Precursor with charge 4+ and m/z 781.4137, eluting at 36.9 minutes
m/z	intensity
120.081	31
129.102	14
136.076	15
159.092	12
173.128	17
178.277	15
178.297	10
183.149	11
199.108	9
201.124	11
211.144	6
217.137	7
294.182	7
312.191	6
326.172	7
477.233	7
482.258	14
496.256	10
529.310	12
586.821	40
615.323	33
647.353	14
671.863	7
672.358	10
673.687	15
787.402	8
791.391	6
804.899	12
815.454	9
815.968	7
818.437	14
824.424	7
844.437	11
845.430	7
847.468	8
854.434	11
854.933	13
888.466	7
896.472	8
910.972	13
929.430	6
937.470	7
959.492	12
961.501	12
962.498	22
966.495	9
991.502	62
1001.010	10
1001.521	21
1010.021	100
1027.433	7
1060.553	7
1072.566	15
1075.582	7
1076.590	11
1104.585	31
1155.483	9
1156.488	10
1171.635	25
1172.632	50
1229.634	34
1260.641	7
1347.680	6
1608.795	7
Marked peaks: {"120.081": "immonium F", "129.102": "y1-18", "173.128": "a2", "183.149": "internal IP-28", "199.108": "internal PT", "201.124": "b2", "211.144": "internal IP", "294.182": "internal IPT-18", "312.191": "internal IPT", "496.256": "b8^2", "673.687": "y18^3", "804.899": "y14^2", "818.437": "y7", "844.437": "b7", "845.430": "y15-18^2", "854.434": "y15^2", "854.933": "y15^2 isotope", "888.466": "b15^2", "910.972": "y16^2", "961.501": "y17^2", "991.502": "b8", "1001.010": "y18-18^2", "1001.521": "y18-17^2", "1010.021": "y18^2", "1060.553": "y9", "1076.590": "a9", "1104.585": "b9", "1260.641": "y11", "1347.680": "y12", "1608.795": "y14"}
Match: SIIMRENFIPTIVNFSAEEISDAIREK
How sure: 0.90
Modifications: none | Elemental formula: C138H224N36O44S | Calculated monoisotopic mass: 3121.6118 Da | Share of listed intensity explained: 51% | Bond coverage: 12 of 26 | Source protein: Cytoplasmic dynein 1 heavy chain 1 (Dync1h1, Q9JHU4) | Location: 3338-3364 | Species: Mus musculus

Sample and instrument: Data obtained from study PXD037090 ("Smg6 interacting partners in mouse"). Sample species: Mus musculus. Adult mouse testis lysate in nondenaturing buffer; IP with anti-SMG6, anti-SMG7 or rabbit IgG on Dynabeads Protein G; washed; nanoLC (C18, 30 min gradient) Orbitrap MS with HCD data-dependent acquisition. Proteins were digested with trypsin. MS/MS on LTQ Orbitrap Elite, fragmentation by HCD.